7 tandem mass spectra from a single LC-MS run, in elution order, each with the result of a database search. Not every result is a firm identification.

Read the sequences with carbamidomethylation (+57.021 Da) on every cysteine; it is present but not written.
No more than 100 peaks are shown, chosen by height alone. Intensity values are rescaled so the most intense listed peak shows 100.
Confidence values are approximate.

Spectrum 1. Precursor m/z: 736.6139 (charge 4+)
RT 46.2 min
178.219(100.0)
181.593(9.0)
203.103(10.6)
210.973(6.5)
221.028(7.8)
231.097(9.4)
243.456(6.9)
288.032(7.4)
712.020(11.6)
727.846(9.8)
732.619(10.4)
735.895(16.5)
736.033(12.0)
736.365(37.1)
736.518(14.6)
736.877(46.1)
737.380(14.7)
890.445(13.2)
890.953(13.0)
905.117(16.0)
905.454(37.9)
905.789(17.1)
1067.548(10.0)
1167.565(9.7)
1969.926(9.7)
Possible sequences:
1. TETAAHSLPQQTK[GG]KPESEGYLQEEK: 0.35
2. TETAAHSLPQQTKK[GG]PESEGYLQEEK: 0.20
3. TETAAHSLPQQTKKPESEGYLQEEK[GG]: 0.05
These differ only in where the modification sits.
Peak assignments (first sequence): 203.103 is y3++ | 231.097 is b2+ | 890.445 is y14++ | 890.953 is y14++ iso1 | 905.117 is y23+++ | 905.454 is y23+++ iso1 | 905.789 is y23+++ iso2

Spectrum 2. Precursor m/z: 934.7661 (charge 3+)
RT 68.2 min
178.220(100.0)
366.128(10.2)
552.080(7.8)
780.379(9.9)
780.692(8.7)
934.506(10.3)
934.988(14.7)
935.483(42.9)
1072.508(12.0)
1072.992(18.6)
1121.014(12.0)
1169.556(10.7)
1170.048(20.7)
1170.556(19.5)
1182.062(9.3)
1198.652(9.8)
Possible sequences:
1. SYDVPPPPMEPDHPFYSNISK[GG]DR: 0.60
Peak assignments: 366.128 is b3+ | 1072.508 is y17++ | 1121.014 is y18++ | 1169.556 is y19++ | 1170.048 is y19++ iso1 | 1170.556 is y19++ iso2

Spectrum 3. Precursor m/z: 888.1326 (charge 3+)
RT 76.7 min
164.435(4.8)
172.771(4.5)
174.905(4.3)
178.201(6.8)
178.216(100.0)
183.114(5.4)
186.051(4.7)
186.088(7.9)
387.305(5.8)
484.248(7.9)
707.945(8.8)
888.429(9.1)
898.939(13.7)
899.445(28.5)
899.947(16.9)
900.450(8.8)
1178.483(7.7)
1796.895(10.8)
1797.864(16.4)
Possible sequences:
1. NAAQVLVGIPLETGQK[GG]QYNVDYK: 0.50
2. NAAQVLVGIPLETGQKQYNVDYK[GG]: 0.10
These differ only in where the modification sits.
Peak assignments (first sequence): 186.088 is b2+ | 484.248 is b5+ | 898.939 is y14++ | 899.445 is y14++ iso1 | 899.947 is y14++ iso2 | 900.450 is y14++ iso3 | 1796.895 is y14+

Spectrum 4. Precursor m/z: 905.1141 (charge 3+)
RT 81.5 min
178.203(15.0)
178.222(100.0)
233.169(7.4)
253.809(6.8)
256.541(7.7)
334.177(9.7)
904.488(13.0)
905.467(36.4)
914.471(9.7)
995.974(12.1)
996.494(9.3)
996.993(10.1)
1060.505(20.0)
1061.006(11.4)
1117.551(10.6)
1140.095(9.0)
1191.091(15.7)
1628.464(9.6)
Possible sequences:
1. GYIFLEYASPAHAVDAVK[GG]NADGYK: 0.55
2. GYIFLEYASPAHAVDAVKNADGYK[GG]: 0.05
These differ only in where the modification sits.
Peak assignments (first sequence): 334.177 is b3+ | 914.471 is y17++ | 995.974 is y18++ | 1060.505 is y19++ | 1061.006 is y19++ iso1

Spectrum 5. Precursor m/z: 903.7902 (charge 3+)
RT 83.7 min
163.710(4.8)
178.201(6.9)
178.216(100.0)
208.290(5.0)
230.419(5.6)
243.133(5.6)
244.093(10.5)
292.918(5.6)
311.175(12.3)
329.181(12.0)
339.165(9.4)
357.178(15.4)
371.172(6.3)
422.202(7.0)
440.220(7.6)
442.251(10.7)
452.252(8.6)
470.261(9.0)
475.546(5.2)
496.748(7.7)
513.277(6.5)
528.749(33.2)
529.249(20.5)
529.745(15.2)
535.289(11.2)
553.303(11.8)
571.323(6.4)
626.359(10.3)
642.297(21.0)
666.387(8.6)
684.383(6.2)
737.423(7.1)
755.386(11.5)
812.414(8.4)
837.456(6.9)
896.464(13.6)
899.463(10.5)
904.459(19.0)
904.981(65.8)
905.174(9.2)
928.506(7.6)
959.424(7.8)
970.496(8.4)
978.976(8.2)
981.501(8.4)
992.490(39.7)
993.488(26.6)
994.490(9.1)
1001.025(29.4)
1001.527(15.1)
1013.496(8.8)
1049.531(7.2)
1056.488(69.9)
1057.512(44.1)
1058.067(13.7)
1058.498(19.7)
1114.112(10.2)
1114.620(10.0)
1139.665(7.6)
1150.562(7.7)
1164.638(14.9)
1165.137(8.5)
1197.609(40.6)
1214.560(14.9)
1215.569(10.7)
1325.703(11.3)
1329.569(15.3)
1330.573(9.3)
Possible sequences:
1. EGGLLTLAGAK[GG]AALDGTPGM[Oxidation]IGYGM[Oxidation]AK: 0.90
PTMs: a diglycine remnant of ubiquitin on K11, oxidation on M20 and oxidation on M25
Formula: C116H193N31O39S2
Calculated monoisotopic mass: 2708.3513 Da
Precursor mass error: -0.9 ppm
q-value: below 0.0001
Peak assignments: 244.093 is b3+ | 329.181 is a4+ | 339.165 is b4-H2O+ | 357.178 is b4+ | 422.202 is y4+ | 452.252 is b5-H2O+ | 470.261 is b5+ | 496.748 is y10-CH4SO++ | 528.749 is y10++ | 529.249 is y10++ iso1 | 529.745 is y10++ iso2 | 553.303 is b6-H2O+ | 642.297 is y6+ | 666.387 is b7-H2O+ | 684.383 is b7+ | 737.423 is b8-H2O+ | 755.386 is y7+ | 959.424 is y9+ | 992.490 is y10-CH4SO+ | 993.488 is y10-CH4SO+ iso1 | 994.490 is y10-CH4SO+ iso2 | 1013.496 is y20++ | 1056.488 is y10+ | 1150.562 is y12-CH4SO+ | 1214.560 is y12+ | 1215.569 is y12+ iso1 | 1329.569 is y13+ | 1330.573 is y13+ iso1

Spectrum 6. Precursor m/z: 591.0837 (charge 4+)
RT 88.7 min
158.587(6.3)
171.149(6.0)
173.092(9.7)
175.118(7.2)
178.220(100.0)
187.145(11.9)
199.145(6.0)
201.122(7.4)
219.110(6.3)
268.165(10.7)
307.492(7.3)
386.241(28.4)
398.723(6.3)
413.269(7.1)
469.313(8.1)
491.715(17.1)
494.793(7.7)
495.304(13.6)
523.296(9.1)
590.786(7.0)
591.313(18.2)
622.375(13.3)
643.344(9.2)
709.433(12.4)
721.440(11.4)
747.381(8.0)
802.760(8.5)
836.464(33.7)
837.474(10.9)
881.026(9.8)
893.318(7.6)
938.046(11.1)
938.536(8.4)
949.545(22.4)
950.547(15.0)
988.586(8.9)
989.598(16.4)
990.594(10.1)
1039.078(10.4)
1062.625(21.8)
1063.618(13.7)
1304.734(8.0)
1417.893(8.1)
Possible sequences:
1. ATISNDGATILK[GG]LLDVVHPAAK: 0.90
PTMs: a diglycine remnant of ubiquitin on K12
Formula: C104H177N29O33
Calculated monoisotopic mass: 2360.3064 Da
Precursor mass error: -0.3 ppm
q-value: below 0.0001
Peak assignments: 173.092 is b2+ | 201.122 is y2-NH3+ | 268.165 is b3-H2O+ | 386.241 is y4+ | 469.313 is internal ILK[GG] | 523.296 is y5+ | 622.375 is y6+ | 709.433 is y12++ | 721.440 is y7+ | 836.464 is y8+ | 837.474 is y8+ iso1 | 938.046 is y17++ | 949.545 is y9+ | 950.547 is y9+ iso1 | 1062.625 is y10+

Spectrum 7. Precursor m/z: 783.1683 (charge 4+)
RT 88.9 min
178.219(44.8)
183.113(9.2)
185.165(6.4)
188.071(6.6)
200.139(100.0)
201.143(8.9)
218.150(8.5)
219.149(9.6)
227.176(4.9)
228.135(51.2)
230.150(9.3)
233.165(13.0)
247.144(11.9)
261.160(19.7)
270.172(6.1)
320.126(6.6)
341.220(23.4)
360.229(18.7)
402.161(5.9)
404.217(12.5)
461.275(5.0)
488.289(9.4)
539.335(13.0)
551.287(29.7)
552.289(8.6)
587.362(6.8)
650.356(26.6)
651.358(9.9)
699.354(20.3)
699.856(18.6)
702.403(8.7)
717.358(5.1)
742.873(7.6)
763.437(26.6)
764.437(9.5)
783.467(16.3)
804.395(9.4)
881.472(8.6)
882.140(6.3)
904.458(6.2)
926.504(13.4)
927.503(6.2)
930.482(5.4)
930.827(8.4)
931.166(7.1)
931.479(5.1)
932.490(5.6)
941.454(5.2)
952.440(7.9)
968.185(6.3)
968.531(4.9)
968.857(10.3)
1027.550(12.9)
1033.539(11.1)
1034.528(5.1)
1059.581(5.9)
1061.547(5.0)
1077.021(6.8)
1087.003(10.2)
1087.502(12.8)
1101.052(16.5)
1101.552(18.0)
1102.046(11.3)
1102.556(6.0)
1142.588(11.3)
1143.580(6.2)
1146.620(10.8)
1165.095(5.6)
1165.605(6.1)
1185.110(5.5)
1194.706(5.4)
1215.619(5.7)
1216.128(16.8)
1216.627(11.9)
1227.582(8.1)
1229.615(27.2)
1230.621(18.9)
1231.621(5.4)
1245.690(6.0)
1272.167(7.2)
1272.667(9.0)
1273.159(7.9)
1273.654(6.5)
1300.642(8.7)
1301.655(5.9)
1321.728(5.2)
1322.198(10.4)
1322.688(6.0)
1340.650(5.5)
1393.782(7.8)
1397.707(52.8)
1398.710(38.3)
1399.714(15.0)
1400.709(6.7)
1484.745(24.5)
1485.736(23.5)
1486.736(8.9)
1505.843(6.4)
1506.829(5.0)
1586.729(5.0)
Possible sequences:
1. NILFVITKPDVYK[GG]SPASDTYIVFGEAK: 0.95
PTMs: a diglycine remnant of ubiquitin on K13
Formula: C146H225N33O43
Calculated monoisotopic mass: 3128.6434 Da
Precursor mass error: +0.2 ppm
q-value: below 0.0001
Peak assignments: 200.139 is a2+ | 201.143 is a2+ iso1 | 218.150 is y2+ | 219.149 is internal FV-CO | 227.176 is internal IL | 228.135 is b2+ | 230.150 is internal TK | 233.165 is internal LF-CO | 247.144 is internal FV | 261.160 is internal LF | 341.220 is b3+ | 360.229 is internal LFV | 404.217 is y4+ | 461.275 is internal FVIT | 488.289 is b4+ | 551.287 is y5+ | 552.289 is y5+ iso1 | 587.362 is b5+ | 650.356 is y6+ | 651.358 is y6+ iso1 | 699.354 is y13++ | 699.856 is y13++ iso1 | 702.403 is b12++ | 717.358 is internal PDVYK[GG] | 742.873 is y14++ | 763.437 is y7+ | 764.437 is y7+ iso1 | 804.395 is internal PDVYK[GG]S | 881.472 is y23+++ | 926.504 is y8+ | 927.503 is y8+ iso1 | 930.482 is y24+++ | 968.185 is y25+++ | 1027.550 is y9+ | 1101.052 is y19++ | 1101.552 is y19++ iso1 | 1102.046 is y19++ iso2 | 1102.556 is y19++ iso3 | 1142.588 is y10+ | 1165.095 is y20++ | 1165.605 is y20++ iso1 | 1215.619 is y21++ | 1229.615 is y11+ | 1230.621 is y11+ iso1 | 1231.621 is y11+ iso2 | 1272.167 is y22++ | 1272.667 is y22++ iso1 | 1273.159 is y22++ iso2 | 1273.654 is y22++ iso3 | 1300.642 is y12+ | 1301.655 is y12+ iso1 | 1397.707 is y13+ | 1398.710 is y13+ iso1 | 1399.714 is y13+ iso2 | 1400.709 is y13+ iso3 | 1484.745 is y14+ | 1485.736 is y14+ iso1 | 1486.736 is y14+ iso2

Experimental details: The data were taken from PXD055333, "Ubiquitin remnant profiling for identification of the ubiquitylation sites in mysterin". Sample: Homo sapiens. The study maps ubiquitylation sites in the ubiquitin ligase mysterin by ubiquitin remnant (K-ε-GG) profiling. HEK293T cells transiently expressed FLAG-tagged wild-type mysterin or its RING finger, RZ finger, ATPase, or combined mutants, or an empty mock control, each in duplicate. HEK293T lysates trypsin-digested; K-ε-GG ubiquitin remnant peptides enriched (PTMScan kit); EASY-nLC 1200 C18 120-min gradient; Orbitrap Fusion Lumos DDA, HCD 30%. Conditions of this sample: strain: HEK293T; material: cells; genotype: mysterin wild type overexpression; extract: K-ε-GG ubiquitin remnant peptide enrichment. Proteins were subjected to digestion with trypsin. MS instrument: Orbitrap Fusion Lumos | fragmentation: HCD.